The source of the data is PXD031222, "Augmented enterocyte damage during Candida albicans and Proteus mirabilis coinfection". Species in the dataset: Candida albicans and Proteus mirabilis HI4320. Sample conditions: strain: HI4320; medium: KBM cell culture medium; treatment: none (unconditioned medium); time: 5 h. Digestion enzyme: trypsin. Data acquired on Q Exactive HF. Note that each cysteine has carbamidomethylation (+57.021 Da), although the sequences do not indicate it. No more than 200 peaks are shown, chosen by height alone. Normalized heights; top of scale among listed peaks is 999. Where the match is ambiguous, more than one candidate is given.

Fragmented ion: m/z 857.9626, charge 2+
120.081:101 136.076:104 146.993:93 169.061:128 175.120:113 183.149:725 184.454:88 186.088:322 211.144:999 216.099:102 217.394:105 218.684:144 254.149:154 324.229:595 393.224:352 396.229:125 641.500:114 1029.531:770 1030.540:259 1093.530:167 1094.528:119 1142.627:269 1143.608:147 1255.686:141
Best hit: GQPLILPEM(ox)VIDAFR - 0.90
Modified residues: oxidation on M9 | Elemental formula: C78H127N19O22S | Monoisotopic mass: 1713.9124 Da | Mass error: -1.0 ppm | Explained intensity: 37% | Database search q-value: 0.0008
Annotated peaks: 324.23 = internal PLI, 393.22 = y3, 186.09 = b2, 1142.63 = y10-CH4SO, 1093.53 = y9, 169.06 = b2-NH3, 396.23 = b4, 1094.53 = y9 M+1, 175.12 = y1, 120.08 = imm. F